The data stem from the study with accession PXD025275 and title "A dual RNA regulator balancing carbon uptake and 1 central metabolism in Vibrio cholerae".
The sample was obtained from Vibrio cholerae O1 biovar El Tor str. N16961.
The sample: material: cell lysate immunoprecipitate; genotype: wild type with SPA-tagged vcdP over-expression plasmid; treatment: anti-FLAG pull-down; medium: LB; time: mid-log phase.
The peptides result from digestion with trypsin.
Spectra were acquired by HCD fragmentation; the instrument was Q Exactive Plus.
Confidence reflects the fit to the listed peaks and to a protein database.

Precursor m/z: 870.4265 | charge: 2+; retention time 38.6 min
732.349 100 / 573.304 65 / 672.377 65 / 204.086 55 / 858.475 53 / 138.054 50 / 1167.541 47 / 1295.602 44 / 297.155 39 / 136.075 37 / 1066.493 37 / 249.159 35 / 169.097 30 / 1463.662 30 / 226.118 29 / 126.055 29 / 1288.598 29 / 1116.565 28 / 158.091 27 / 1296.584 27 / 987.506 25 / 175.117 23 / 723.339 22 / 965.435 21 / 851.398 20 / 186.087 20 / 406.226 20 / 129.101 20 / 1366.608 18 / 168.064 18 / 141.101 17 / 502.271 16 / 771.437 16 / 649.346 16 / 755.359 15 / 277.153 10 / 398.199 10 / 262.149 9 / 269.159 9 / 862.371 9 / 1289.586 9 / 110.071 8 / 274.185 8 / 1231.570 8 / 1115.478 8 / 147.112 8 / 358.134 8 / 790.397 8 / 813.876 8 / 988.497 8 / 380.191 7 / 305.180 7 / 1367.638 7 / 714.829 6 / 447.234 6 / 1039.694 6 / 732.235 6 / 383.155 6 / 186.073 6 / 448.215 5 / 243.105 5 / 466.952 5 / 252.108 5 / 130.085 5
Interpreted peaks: y1 +K 147.112, y3 +SA 305.180, y4 +T 406.226, y7 +SGV 649.346, y9 +SD 851.398, y10 +N 965.435, y11 +T 1066.493, y12 +T 1167.541, y14 +GA 1295.602, y16++ +PA 732.349, y17++ +Y 813.876, b2 +LY 277.153, b6 573.304, y1-H2O 129.101, y1-NH3 130.085, y16-H2O++ 723.339, a2 249.159, internal PAG 226.118, internal PAGA 297.155, internal PAGAT 398.199, imm. Y 136.075
Leading candidate: LYPAGATTNSDSGVTSAK
Certainty: very high
Mass error: +0.6 ppm; Explained intensity: 44%; Backbone bonds with an ion: 11 of 17; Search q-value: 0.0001; Source protein: Dihydroorotase (pyrC, Q9KL24); Position in protein: 99-116; Measured neutral mass: 1738.838 Da